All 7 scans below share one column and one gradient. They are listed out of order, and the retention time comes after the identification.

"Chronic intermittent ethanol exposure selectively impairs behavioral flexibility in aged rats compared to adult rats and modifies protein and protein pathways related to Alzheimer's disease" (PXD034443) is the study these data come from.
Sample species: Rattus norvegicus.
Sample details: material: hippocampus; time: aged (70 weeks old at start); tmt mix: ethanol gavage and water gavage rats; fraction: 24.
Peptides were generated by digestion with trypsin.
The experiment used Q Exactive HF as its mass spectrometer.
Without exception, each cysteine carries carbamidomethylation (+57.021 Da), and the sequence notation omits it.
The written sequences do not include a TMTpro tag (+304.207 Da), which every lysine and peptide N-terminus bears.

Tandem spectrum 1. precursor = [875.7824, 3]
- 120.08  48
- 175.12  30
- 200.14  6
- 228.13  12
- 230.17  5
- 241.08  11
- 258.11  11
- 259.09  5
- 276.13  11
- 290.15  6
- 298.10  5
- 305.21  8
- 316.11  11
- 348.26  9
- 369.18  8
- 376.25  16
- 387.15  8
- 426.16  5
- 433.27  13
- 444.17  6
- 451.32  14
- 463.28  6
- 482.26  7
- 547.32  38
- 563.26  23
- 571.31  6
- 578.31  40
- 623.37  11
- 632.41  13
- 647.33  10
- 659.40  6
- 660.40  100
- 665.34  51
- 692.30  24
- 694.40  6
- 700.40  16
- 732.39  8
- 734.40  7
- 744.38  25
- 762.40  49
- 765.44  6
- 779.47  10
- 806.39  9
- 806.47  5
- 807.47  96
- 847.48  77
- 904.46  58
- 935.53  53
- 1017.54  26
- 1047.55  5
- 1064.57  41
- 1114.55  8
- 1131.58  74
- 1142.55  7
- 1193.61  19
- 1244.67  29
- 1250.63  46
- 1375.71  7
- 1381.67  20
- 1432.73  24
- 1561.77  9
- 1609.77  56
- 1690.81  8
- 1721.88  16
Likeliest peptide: QNLFQEEGMINLVLECIDR
Assignment confidence: firm
Matched peaks: 120.08 = immonium F | 175.12 = y1 | 200.14 = int NL-CO | 228.13 = int NL | 241.08 = int EE-H2O | 258.11 = int QE | 259.09 = int EE | 276.13 = int FQ | 290.15 = y2 | 298.10 = int EEG-H2O | 305.21 = cleaved tag | 316.11 = int EEG | 387.15 = int QEE | 433.27 = b1 | 444.17 = int QEEG | 547.32 = b2 | 563.26 = y4 | 632.41 = a3 | 660.40 = b3 | 692.30 = y5 | 779.47 = a4 | 807.47 = b4 | 904.46 = y7 | 935.53 = b5 | 1017.54 = y8 | 1047.55 = b6-NH3 | 1064.57 = b6 | 1114.55 = y9-NH3 | 1131.58 = y9 | 1193.61 = b7 | 1244.67 = y10 | 1250.63 = b8 | 1375.71 = y11 | 1381.67 = b9 | 1432.73 = y12 | 1561.77 = y13 | 1690.81 = y14 | 1721.88 = b12
Elution time: 104.7 minutes

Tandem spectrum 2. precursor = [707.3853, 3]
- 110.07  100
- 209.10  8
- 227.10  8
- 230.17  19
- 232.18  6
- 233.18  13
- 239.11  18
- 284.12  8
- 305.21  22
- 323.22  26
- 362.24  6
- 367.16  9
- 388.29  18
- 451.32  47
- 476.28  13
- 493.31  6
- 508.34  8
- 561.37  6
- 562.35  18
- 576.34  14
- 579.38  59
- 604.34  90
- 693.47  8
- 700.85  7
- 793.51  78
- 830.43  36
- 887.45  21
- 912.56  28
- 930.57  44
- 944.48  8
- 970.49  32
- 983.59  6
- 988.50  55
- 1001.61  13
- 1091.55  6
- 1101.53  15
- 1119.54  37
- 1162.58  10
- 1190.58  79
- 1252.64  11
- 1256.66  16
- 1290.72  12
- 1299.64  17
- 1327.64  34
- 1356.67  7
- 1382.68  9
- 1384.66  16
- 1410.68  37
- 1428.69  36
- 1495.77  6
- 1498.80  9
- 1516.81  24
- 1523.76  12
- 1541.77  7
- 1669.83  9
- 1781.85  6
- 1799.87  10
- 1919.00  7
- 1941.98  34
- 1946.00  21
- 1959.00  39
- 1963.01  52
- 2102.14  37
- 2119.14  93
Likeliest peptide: GNQPEGTMAHTIQK
Assignment confidence: firm
Matched peaks: 110.07 = immonium H | 209.10 = int AH | 227.10 = int PE | 239.11 = int HT | 284.12 = int PEG | 305.21 = cleaved tag | 362.24 = b1 | 451.32 = y1 | 476.28 = b2 | 561.37 = y2-H2O | 562.35 = y2-NH3 | 576.34 = a3 | 579.38 = y2 | 604.34 = b3 | 793.51 = y4 | 830.43 = b5 | 887.45 = b6 | 912.56 = y5-H2O | 930.57 = y5 | 970.49 = b7-H2O | 983.59 = y6-H2O | 988.50 = b7 | 1001.61 = y6 | 1091.55 = a8 | 1101.53 = b8-H2O | 1119.54 = b8 | 1162.58 = a9 | 1190.58 = b9 | 1290.72 = y9 | 1299.64 = a10 | 1327.64 = b10 | 1410.68 = b11-H2O | 1428.69 = b11 | 1498.80 = y11-H2O | 1516.81 = y11 | 1523.76 = b12-H2O | 1541.77 = b12 | 1669.83 = b13
Elution time: 36.4 minutes

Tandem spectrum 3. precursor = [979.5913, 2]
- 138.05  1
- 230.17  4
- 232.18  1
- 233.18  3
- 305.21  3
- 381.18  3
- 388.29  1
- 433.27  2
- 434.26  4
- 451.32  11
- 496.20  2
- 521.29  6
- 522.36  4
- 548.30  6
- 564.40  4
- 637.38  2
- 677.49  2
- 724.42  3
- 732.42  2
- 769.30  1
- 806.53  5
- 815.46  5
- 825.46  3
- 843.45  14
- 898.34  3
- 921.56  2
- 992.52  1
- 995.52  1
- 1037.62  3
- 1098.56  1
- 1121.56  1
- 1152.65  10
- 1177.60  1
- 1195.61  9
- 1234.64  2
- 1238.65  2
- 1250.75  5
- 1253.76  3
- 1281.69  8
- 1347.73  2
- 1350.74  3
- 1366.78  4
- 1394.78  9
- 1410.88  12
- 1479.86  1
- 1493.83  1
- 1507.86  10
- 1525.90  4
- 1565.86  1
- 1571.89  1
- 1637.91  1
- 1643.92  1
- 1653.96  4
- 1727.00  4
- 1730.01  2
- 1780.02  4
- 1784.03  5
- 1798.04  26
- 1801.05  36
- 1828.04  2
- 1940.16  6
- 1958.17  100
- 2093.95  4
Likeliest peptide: QDGKDEIIK
Assignment confidence: firm
Matched peaks: 305.21 = cleaved tag | 433.27 = b1 | 451.32 = y1 | 548.30 = b2 | 564.40 = y2 | 677.49 = y3 | 806.53 = y4 | 921.56 = y5 | 1037.62 = b4 | 1152.65 = b5 | 1281.69 = b6 | 1366.78 = a7 | 1394.78 = b7 | 1410.88 = y7 | 1479.86 = a8 | 1507.86 = b8 | 1525.90 = y8 | 1958.17 = precursor
Probably mixed in: ESPPQPPADDGSEEPGSETSDAK (3+, m/z 979.14): 521.29 = b2 | 522.36 = y2 | 637.38 = y3 | 724.42 = y4 | 825.46 = y5 | 843.45 = b5 | 1098.56 = y8 | 1195.61 = y9
Elution time: 44.6 minutes

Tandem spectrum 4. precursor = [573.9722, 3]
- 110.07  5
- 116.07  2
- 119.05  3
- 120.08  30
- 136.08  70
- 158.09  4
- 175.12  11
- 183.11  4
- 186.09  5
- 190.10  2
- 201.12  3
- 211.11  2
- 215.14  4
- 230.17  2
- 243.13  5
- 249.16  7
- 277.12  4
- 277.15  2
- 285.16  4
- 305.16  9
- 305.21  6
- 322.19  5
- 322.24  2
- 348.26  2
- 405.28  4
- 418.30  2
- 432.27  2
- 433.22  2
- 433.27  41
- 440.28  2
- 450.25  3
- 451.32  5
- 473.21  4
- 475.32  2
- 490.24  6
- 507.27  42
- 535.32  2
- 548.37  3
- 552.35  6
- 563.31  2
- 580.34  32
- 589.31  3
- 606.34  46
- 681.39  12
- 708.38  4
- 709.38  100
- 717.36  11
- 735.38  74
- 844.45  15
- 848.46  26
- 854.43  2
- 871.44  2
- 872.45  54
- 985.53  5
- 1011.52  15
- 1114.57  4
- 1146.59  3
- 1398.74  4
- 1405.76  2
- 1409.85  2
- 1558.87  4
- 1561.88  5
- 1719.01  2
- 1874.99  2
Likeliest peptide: QFEYIEVGQFR
Assignment confidence: firm
Matched peaks: 120.08 = immonium F | 136.08 = immonium Y | 158.09 = y1-NH3 | 175.12 = y1 | 186.09 = int GQ | 215.14 = int IE-CO | 243.13 = int IE | 249.16 = int YI-CO | 277.12 = int FE | 277.15 = int YI | 285.16 = int VGQ | 305.16 = y2-NH3 | 305.21 = cleaved tag | 322.19 = y2 | 405.28 = a1 | 433.22 = y3-NH3 | 433.27 = b1 | 450.25 = y3 | 490.24 = y4-NH3 | 507.27 = y4 | 552.35 = a2 | 563.31 = b2-NH3 | 580.34 = b2 | 589.31 = y5-NH3 | 606.34 = y5 | 681.39 = a3 | 709.38 = b3 | 717.36 = y6-H2O | 735.38 = y6 | 844.45 = a4 | 848.46 = y7 | 854.43 = b4-H2O | 872.45 = b4 | 985.53 = b5 | 1011.52 = y8 | 1114.57 = b6
Elution time: 75.8 minutes

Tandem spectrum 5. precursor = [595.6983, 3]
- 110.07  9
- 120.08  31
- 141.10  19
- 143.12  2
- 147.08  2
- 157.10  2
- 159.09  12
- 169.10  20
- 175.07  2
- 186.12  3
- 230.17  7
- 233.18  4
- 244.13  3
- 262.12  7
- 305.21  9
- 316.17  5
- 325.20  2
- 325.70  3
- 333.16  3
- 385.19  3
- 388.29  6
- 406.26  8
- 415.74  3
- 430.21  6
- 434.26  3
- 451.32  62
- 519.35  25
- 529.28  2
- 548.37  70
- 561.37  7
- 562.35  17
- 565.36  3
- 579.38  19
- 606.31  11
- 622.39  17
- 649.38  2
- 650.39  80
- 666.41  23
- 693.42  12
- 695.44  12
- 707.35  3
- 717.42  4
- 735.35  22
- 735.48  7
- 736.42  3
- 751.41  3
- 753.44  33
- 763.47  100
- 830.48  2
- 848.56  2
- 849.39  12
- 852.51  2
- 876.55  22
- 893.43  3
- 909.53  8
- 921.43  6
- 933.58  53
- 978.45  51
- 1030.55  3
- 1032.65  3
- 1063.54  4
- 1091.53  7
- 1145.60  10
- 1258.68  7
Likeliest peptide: TIMLLGVSSQK
Assignment confidence: firm
Matched peaks: 147.08 = int SS-CO | 157.10 = int GV | 175.07 = int SS | 244.13 = int GVS | 305.21 = cleaved tag | 325.20 = y3-NH3²⁺ | 406.26 = b1 | 451.32 = y1 | 519.35 = b2 | 561.37 = y2-H2O | 562.35 = y2-NH3 | 579.38 = y2 | 622.39 = a3 | 649.38 = y3-NH3 | 650.39 = b3 | 666.41 = y3 | 735.48 = a4 | 736.42 = y4-NH3 | 753.44 = y4 | 763.47 = b4 | 848.56 = a5 | 852.51 = y5 | 876.55 = b5 | 909.53 = y6 | 933.58 = b6 | 1032.65 = b7
Probably mixed in: EGDEWGIFPK (3+, m/z 595.99): 548.37 = y2 | 606.31 = b3 | 695.44 = y3 | 735.35 = b4 | 921.43 = b5 | 978.45 = b6 | 1091.53 = b7
Elution time: 79.3 minutes

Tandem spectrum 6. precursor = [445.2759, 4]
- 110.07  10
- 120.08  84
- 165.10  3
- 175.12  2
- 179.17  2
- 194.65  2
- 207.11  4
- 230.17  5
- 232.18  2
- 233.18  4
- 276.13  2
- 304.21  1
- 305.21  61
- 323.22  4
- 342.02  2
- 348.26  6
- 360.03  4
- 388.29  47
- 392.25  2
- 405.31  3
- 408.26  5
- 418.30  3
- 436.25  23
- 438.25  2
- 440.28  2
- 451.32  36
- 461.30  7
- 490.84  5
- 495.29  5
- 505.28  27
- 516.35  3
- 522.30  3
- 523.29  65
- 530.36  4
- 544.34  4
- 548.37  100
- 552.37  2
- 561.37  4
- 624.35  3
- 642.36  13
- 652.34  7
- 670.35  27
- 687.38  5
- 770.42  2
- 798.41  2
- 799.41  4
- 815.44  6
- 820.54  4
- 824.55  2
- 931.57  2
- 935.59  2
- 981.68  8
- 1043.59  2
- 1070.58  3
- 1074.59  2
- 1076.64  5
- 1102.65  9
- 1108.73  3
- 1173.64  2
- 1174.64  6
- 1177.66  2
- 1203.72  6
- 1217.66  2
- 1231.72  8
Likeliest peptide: MSFQKPK
Assignment confidence: firm
Matched peaks: 120.08 = immonium F | 276.13 = int FQ | 305.21 = cleaved tag | 408.26 = a1 | 436.25 = b1 | 451.32 = y1 | 490.84 = y3²⁺ | 495.29 = a2 | 505.28 = b2-H2O | 523.29 = b2 | 530.36 = y2-H2O | 548.37 = y2 | 561.37 = int QK | 642.36 = a3 | 652.34 = b3-H2O | 670.35 = b3 | 770.42 = a4 | 798.41 = b4 | 1108.73 = y4
Elution time: 47.6 minutes

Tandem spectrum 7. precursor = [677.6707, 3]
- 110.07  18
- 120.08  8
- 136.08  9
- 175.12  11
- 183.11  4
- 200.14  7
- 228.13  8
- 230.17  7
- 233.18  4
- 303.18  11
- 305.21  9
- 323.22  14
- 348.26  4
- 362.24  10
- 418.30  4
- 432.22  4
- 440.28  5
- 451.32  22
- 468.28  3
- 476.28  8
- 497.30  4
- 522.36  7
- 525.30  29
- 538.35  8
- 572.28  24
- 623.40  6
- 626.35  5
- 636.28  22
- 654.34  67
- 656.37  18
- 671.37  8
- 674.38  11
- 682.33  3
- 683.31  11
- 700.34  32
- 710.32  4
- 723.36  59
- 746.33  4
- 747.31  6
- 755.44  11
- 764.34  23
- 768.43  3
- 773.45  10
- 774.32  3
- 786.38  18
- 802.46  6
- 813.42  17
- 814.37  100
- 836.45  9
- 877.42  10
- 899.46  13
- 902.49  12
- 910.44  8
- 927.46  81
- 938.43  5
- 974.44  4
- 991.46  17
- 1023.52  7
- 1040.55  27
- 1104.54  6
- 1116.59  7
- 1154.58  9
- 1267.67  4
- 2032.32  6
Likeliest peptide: GYECILNIQGM(ox)EQR
Assignment confidence: firm
Matched peaks: 136.08 = immonium Y | 175.12 = y1 | 200.14 = int LN-CO | 228.13 = int LN | 303.18 = y2 | 305.21 = cleaved tag | 362.24 = b1 | 432.22 = y3 | 497.30 = a2 | 525.30 = b2 | 572.28 = y5-CH4SO | 626.35 = a3 | 636.28 = y5 | 654.34 = b3 | 700.34 = y6-CH4SO | 746.33 = y6-H2O | 747.31 = y6-NH3 | 764.34 = y6 | 786.38 = a4 | 813.42 = y7-CH4SO | 814.37 = b4 | 877.42 = y7 | 899.46 = a5 | 927.46 = b5 | 974.44 = y8-NH3 | 991.46 = y8 | 1040.55 = b6 | 1104.54 = y9 | 1154.58 = b7 | 1267.67 = b8
Elution time: 66.3 minutes